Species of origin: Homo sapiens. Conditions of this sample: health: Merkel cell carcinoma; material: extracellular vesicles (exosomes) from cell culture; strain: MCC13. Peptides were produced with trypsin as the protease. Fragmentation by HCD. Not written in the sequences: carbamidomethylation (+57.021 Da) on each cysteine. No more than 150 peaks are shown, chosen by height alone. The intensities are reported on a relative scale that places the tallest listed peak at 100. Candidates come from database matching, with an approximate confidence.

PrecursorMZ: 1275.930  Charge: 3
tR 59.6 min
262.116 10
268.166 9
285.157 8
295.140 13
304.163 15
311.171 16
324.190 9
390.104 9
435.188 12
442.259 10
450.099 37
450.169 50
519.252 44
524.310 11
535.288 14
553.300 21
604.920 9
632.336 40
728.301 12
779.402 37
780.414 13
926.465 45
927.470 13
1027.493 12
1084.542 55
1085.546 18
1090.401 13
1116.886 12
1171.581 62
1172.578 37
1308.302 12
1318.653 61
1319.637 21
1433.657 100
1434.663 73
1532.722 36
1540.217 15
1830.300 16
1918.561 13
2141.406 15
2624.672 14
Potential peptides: {"ELVQTVNCDPGLAVGYDEFNAVDFSGTFFINTER as its M+1 isotope": 0.85, "anything else": 0.15}
Modified residues: only the fixed ones; Calculated monoisotopic mass: 3823.7676 Da; Backbone bonds with an ion: 10 of 33; Order not shown by the fragments: E1-A21, G26-T27, N31-T32, E33-R34
Marked peaks:
- 268.166: int PGL
- 285.157: int NAV
- 304.163: y2+
- 324.190: b3-H2O+
- 390.104: int NCD
- 435.188: int VGYD
- 519.252: y4+
- 553.300: b5-H2O+
- 632.336: y5+
- 779.402: y6+
- 926.465: y7+
- 927.470: y7+ iso1
- 1084.542: y9+
- 1085.546: y9+ iso1
- 1171.581: y10+
- 1172.578: y10+ iso1
- 1318.653: y11+
- 1433.657: y12+
- 1434.663: y12+ iso1
- 1532.722: y13+